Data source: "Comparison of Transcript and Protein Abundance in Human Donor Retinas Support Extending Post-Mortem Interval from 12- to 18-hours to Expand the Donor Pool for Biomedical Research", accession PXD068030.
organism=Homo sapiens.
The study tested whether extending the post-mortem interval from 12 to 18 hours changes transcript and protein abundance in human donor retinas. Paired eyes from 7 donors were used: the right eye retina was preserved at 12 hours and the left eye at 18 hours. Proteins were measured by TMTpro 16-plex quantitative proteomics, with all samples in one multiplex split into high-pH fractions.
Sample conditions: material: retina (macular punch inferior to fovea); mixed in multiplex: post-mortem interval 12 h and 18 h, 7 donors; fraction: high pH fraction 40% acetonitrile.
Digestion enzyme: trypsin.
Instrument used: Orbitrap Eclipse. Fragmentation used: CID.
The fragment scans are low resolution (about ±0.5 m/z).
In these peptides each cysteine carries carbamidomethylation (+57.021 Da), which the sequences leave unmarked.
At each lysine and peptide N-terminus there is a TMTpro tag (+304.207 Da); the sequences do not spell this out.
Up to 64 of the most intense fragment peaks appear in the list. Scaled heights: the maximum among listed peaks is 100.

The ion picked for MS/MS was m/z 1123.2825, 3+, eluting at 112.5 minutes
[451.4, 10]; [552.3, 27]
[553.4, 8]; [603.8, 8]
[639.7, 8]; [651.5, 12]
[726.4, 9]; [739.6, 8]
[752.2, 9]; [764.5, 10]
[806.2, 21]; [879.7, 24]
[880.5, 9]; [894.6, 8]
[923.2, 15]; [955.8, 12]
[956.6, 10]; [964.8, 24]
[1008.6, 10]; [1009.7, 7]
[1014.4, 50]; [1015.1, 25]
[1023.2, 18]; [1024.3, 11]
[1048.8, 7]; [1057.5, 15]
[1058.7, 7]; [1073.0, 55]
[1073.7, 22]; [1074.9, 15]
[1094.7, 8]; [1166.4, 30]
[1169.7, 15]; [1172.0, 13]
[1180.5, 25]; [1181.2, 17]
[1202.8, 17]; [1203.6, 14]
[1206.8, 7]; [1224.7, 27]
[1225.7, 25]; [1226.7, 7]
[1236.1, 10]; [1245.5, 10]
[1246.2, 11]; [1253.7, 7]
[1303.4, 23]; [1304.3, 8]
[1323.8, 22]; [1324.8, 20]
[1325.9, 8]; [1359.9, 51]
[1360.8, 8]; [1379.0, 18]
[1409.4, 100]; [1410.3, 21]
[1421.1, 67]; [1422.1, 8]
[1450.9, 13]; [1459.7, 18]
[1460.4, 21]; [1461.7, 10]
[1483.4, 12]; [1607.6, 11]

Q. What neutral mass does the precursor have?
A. The calculation (m/z − 1.00728) × 3 returns 3366.826 Da.

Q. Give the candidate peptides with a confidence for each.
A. VPTLLQHLASMDFSTVVSEEDLVTK
Match confidence: 0.99
Other contenders: nothing close

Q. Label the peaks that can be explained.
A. 451.4 -> y1+, 552.3 -> y2+, 553.4 -> y2+ isotope, 639.7 -> b9++, 651.5 -> y3+, 764.5 -> y4+, 806.2 -> y12++ or b12++, 923.2 -> b14++ or y22+++, 1008.6 -> y6+, 1009.7 -> y6+ isotope, 1014.4 -> b16-H2O++, 1023.2 -> b16++, 1073.0 -> b17++, 1224.7 -> y8+, 1225.7 -> y8+ isotope, 1245.5 -> b20++, 1323.8 -> y9+, 1324.8 -> y9+ isotope, 1459.7 -> b24++

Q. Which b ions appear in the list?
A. b9, b16, b17, b20 and b24.

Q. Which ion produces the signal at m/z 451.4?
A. m/z 451.4 is identified as y1+, representing the last residue (K), charge 1+.

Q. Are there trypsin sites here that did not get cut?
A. Zero.

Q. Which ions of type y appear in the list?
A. y1, y2, y3, y4, y6, y8 and y9.